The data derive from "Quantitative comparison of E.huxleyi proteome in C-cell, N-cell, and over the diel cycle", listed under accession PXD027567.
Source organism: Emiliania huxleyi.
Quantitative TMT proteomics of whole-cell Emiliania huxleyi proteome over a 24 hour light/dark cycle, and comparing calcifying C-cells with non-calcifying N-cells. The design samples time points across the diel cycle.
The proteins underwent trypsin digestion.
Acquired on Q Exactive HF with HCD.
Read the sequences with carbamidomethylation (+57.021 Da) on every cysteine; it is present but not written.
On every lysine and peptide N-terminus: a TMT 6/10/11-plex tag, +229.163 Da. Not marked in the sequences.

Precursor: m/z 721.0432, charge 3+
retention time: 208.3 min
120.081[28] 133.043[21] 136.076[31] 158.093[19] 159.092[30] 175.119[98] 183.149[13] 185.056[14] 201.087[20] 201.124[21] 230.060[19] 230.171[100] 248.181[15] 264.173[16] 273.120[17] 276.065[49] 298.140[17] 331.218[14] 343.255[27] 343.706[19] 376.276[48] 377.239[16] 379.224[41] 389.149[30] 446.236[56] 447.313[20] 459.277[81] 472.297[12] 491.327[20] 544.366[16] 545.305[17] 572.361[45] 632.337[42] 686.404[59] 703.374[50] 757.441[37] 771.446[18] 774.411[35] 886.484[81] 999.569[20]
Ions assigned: 175.119 is y_1, 446.236 is y_4, 545.305 is y_5, 632.337 is y_6, 703.374 is y_7, 774.411 is y_8, 331.218 is b_1, 459.277 is b_2, 572.361 is b_3, 686.404 is b_4, 757.441 is b_5, 886.484 is b_6, 999.569 is b_7, 158.093 is y_1-NH3, 273.120 is y_2-NH3, 544.366 is a_3, 201.087 is internal AE, 276.065 is internal CD, 389.149 is internal LCD, 133.043 is imm(C(cam)), 230.171 is whole tag
Best match: TQINAELCDLAASVGVDR
Confidence in the match: 0.99
Modified residues: only the fixed ones
Formula: C87[13C]4H154N25[15N]O32S
Theoretical neutral mass: 2160.1048 Da
Precursor mass error: +1.4 ppm
Explained intensity: 68%
Bond coverage: 13 of 17
Residues the ladder does not order: C8-L10, G15-D17